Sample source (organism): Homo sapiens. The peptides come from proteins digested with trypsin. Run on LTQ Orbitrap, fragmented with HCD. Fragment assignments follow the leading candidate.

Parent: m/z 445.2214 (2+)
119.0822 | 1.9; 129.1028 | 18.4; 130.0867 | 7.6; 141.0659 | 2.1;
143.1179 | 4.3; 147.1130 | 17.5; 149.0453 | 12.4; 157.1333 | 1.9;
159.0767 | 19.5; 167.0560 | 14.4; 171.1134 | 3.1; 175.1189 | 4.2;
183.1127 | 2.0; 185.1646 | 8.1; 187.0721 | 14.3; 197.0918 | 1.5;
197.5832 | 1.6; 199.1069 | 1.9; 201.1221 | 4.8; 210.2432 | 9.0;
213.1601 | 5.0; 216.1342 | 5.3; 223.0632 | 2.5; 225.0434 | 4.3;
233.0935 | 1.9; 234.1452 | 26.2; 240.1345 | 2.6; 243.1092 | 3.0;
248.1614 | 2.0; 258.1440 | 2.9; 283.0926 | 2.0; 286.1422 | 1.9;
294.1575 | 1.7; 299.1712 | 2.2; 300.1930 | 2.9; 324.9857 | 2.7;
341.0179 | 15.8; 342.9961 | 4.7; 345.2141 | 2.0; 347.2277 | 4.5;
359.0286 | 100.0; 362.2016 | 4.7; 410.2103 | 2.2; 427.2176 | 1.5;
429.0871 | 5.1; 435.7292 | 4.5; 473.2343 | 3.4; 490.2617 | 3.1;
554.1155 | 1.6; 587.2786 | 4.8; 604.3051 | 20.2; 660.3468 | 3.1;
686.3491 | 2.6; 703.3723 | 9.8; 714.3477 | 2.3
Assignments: 147.1130 is y1 +K, 248.1614 is y2 +T, 362.2016 is y3 +N, 490.2617 is y4 +Q, 604.3051 is y5 +N, 703.3723 is y6 +V, 187.0721 is b2 +DA, 286.1422 is b3 +V, 129.1028 is y1-H2O, 130.0867 is y1-NH3, 473.2343 is y4-NH3, 587.2786 is y5-NH3, 686.3491 is y6-NH3, 159.0767 is a2, 258.1440 is a3
Top candidate: DAVNQNTK [99%]
Mods: none | Elemental formula: C35H60N12O15 | Monoisotopic mass: 888.4301 Da | Precursor mass error: -2.1 ppm | Cleavages seen: 6 of 7 | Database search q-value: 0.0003 | Species: Homo sapiens